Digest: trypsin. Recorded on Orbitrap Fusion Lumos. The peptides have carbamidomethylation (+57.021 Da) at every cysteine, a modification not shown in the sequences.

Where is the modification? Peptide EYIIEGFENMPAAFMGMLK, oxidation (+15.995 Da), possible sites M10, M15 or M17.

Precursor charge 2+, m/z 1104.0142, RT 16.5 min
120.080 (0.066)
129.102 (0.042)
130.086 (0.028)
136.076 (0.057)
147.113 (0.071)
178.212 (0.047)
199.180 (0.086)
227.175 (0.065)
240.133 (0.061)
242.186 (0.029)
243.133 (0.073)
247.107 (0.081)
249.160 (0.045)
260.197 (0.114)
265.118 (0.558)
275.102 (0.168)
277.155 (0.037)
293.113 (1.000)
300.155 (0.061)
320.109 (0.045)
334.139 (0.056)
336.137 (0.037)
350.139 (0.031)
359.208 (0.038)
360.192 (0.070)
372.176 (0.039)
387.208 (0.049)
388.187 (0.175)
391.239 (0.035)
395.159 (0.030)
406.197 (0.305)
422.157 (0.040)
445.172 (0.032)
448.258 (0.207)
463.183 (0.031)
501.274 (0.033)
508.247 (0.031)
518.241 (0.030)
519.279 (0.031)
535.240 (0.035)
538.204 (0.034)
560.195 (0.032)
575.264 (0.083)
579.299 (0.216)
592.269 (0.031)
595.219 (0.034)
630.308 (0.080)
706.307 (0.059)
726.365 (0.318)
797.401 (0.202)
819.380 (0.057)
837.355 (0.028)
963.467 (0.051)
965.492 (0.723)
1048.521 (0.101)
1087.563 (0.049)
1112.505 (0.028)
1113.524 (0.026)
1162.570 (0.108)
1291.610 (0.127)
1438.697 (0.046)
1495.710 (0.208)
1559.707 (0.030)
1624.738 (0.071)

Ion evidence (y5 at 579.299, y6 at 726.365 and y9 at 965.492) fits M10, not M15. Fits M10, not M17: y5 at 579.299, y6 at 726.365 and y9 at 965.492. The site is M10: EYIIEGFENM[+15.9949]PAAFMGMLK.

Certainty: 99%
Matched peaks:
293.11: b2
965.49: y9
265.12: a2
726.37: y6
406.20: b3
579.30: y5
1495.71: y14-CH4SO
448.26: y4
797.40: y7
388.19: b3-H2O
275.10: b2-H2O
1291.61: y12-CH4SO
260.20: y2
1162.57: y11-CH4SO
199.18: internal-II-CO
575.26: internal-PAAFMG
630.31: b5-H2O
243.13: internal-IE
147.11: y1
1624.74: y15-CH4SO
120.08: immonium F
227.18: internal-II
300.16: internal-IEG
240.13: internal-PAA
136.08: immonium Y
334.14: internal-EGF
320.11: internal-MGM
249.16: internal-YI-CO
129.10: y1-H2O
336.14: internal-FMG
277.16: internal-YI
391.24: y3
501.27: b4-H2O
519.28: b4
463.18: internal-EGFE
1559.71: y14
518.24: internal-PAAFM
242.19: y2-H2O
130.09: y1-NH3